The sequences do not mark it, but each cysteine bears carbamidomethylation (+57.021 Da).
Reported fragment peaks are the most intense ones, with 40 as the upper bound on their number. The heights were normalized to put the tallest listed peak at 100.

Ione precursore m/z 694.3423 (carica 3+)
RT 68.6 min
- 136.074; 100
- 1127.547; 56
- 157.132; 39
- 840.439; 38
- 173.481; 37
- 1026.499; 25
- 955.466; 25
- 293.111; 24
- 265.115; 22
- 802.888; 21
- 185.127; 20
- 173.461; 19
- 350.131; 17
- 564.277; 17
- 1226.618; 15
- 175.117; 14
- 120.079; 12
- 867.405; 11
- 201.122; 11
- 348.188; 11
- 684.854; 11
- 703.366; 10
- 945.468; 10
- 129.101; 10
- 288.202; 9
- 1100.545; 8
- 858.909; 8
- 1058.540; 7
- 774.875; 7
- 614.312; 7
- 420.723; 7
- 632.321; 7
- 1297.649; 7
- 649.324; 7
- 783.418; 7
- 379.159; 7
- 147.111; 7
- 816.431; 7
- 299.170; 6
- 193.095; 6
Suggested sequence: ALYEGYSAVTADGPHNFLR, 99%
Chemical formula: C94H137N25O29 | Monoisotopic mass: 2080.0014 Da | Matched intensity: 76% | Precursor neutral mass: 2080.005 Da
Fragment matches: 136.074 immonium Y | 1127.547 y10 | 157.132 a2 | 840.439 y7 | 1026.499 y9 | 955.466 y8 | 293.111 int. YE | 265.115 int. YE-CO | 802.888 y15++ | 185.127 b2 | 350.131 int. YEG | 564.277 y10++ | 1226.618 y11 | 175.117 y1 | 120.079 immonium F | 867.405 y16++ | 201.122 int. VT | 348.188 b3 | 288.202 y2 | 420.723 y7++ | 1297.649 y12 | 649.324 y12++ | 783.418 y6 | 379.159 int. GYSA

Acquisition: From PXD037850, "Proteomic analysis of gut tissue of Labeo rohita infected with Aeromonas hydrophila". Sample origin: Labeo rohita. Experimental condition: material: intestine tissue; treatment: vehicle (PBS injection); time: 48 hours post infection. Protease used: trypsin. The spectra come from Orbitrap Fusion, and fragmentation was by HCD.